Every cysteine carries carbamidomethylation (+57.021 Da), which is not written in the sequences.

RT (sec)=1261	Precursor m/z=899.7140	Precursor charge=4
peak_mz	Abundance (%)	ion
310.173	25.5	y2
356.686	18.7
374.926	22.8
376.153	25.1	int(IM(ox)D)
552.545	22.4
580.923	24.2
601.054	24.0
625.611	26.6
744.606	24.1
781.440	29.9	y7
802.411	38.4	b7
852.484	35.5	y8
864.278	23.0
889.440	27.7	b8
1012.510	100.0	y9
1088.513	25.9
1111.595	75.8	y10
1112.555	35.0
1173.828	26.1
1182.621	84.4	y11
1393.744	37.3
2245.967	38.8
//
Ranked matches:
1) AEIM(ox)DLLSPIGGVYQAGTLSGNPLAVCAGLSTLYK [60%]
Observed mass: 3594.827 Da

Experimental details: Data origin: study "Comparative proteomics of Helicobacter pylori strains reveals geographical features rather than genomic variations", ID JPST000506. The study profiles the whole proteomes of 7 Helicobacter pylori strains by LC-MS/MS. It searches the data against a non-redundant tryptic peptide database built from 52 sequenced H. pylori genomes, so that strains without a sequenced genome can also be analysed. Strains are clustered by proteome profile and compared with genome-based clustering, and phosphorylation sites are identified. Sample details: organism: Helicobacter pylori. The digest was prepared with trypsin.